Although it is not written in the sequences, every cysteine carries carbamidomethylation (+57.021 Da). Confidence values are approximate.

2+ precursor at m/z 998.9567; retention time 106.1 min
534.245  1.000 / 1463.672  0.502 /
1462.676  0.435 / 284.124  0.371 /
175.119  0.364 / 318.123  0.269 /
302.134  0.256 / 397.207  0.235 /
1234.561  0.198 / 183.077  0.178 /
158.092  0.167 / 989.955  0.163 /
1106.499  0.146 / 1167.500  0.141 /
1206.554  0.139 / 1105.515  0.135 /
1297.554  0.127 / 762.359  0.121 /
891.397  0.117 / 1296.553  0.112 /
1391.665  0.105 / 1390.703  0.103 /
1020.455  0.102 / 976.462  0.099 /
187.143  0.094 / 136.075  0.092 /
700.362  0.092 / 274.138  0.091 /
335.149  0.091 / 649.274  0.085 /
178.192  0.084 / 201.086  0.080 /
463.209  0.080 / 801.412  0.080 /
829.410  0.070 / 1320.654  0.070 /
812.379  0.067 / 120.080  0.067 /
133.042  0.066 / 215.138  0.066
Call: (carb)-SATIEREFEELDAQCR
Confidence: very likely
Elemental formula: C81H129N25O32S
Calculated mass: 1995.8956 Da
Precursor mass error: +1.6 ppm
Observed mass: 1995.899 Da
Order not shown by the fragments: S1-R6
Ion assignments:
120.080,immonium F
133.042,immonium C(cam)
158.092,y1-17
175.119,y1
187.143,int(TI-28)
215.138,int(TI)
318.123,y2-17
335.149,y2
463.209,y3
534.245,y4
649.274,y5
762.359,y6
812.379,b7-18
891.397,y7
989.955,prec-18^2+
1020.455,y8
1106.499,b9
1167.500,y9
1296.553,y10
1297.554,y10 M+1
1463.672,b12

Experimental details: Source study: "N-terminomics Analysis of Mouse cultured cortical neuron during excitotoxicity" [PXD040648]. Material from Mus musculus was analysed. Sample details: strain: C57BL/6; material: primary cortical neurons (embryonic, 7 days in vitro); medium: neurobasal medium with B27; extract: N-terminal peptide enrichment (TAILS); fraction: fraction 1. Proteolytic enzyme: trypsin. Fragmentation by HCD; spectra measured on LTQ Orbitrap.